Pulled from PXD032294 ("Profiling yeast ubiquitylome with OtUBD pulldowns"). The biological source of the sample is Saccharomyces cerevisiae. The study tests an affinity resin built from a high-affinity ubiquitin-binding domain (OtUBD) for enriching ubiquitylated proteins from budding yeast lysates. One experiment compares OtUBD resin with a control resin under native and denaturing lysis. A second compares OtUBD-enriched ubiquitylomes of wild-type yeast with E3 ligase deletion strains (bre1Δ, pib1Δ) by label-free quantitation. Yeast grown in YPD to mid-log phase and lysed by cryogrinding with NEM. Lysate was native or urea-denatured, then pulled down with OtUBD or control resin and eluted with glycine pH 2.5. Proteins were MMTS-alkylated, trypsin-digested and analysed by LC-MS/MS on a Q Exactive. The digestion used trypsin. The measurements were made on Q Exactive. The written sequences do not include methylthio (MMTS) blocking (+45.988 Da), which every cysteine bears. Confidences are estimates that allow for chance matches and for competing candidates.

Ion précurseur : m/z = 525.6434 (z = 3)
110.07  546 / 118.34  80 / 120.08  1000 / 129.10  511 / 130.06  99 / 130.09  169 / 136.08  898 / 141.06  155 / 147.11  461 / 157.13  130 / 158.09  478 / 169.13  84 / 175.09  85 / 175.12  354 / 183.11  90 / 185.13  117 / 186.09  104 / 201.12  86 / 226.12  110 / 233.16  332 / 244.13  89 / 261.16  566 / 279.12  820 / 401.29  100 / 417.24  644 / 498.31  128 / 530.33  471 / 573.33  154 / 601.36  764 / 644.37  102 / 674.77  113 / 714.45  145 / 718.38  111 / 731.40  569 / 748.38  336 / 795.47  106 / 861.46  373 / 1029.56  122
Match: YLDKDILIALGVNK
Conf.: 99%
Modified residues: none; Calculated mass: 1573.9079 Da; Share of listed intensity explained: 49%; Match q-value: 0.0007; From protein: Serine/threonine-protein kinase STE11 (STE11, P23561)
Ion assignments:
110.07  546 unknown / 118.34  80 unknown / 120.08  1000 unknown / 129.10  511 y1-18 / 130.06  99 unknown / 130.09  169 y1-17 / 136.08  898 imm(Y) / 141.06  155 unknown / 147.11  461 y1 / 157.13  130 int. IA-28 / 158.09  478 unknown / 169.13  84 unknown / 175.09  85 unknown / 175.12  354 unknown / 183.11  90 unknown / 185.13  117 int. IA / 186.09  104 unknown / 201.12  86 unknown / 226.12  110 unknown / 233.16  332 unknown / 244.13  89 y2-17 / 261.16  566 y2 / 279.12  820 unknown / 401.29  100 unknown / 417.24  644 y4 / 498.31  128 unknown / 530.33  471 y5 / 573.33  154 unknown / 601.36  764 y6 / 644.37  102 unknown / 674.77  113 unknown / 714.45  145 y7 / 718.38  111 unknown / 731.40  569 unknown / 748.38  336 b6 / 795.47  106 unknown / 861.46  373 b7 / 1029.56  122 unknown